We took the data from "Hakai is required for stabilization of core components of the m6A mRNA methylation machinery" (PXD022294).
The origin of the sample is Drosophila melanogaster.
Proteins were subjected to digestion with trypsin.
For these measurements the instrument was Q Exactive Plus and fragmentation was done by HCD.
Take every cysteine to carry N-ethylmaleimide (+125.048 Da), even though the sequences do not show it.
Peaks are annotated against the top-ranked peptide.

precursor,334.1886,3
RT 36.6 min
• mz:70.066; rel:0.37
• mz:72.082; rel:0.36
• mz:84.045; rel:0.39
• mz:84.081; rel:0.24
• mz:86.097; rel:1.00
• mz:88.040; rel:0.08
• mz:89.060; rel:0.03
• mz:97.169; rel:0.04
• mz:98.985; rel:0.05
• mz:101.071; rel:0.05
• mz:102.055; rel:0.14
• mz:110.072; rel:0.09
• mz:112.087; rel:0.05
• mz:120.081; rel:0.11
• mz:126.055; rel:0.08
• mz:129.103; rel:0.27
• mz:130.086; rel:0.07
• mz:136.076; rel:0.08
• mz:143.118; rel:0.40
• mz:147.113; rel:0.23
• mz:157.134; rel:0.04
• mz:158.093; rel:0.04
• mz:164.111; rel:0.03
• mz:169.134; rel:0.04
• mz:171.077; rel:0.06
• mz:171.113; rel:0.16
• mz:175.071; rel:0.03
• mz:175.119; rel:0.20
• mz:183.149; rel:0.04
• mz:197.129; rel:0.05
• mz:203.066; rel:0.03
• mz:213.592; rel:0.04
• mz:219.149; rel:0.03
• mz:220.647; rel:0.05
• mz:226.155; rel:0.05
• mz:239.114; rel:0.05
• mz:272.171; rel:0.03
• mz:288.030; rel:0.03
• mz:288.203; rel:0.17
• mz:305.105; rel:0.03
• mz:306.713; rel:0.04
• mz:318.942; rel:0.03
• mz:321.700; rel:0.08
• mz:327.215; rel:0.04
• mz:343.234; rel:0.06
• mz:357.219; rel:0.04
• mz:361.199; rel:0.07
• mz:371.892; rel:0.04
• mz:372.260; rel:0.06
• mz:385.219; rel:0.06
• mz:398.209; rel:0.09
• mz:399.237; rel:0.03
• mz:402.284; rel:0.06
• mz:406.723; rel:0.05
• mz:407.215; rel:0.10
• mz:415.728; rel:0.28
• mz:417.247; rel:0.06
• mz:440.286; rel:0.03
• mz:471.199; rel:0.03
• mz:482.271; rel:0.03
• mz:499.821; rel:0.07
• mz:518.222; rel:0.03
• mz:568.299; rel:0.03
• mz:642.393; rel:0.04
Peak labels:
ion	m/z
imm. E-H2O	84.045
imm. L/I	86.097
imm. Q	101.071
imm. E	102.055
imm. R-NH3	112.087
a2	143.118
y1-NH3	158.093
b3²⁺	164.111
b2	171.113
y1	175.119
y2	288.203
b3	327.215
y3-H2O	399.237
y6-H2O²⁺	406.723
y6-NH3²⁺	407.215
y6²⁺	415.728
y3	417.247
Peptide: GLRQEELR
Reliability: very strong, 98%
Modified residues: none | Chemical formula: C41H73N15O14 | Calculated mass: 999.5461 Da | Precursor mass error: -2.2 ppm | Source protein: LD42916p (Dmel\CG7806, Q9VLP5) | Taxon: Drosophila melanogaster | Neutral mass: 999.544 Da | Order not fixed by the main ion series: G1-L2, Q4-E5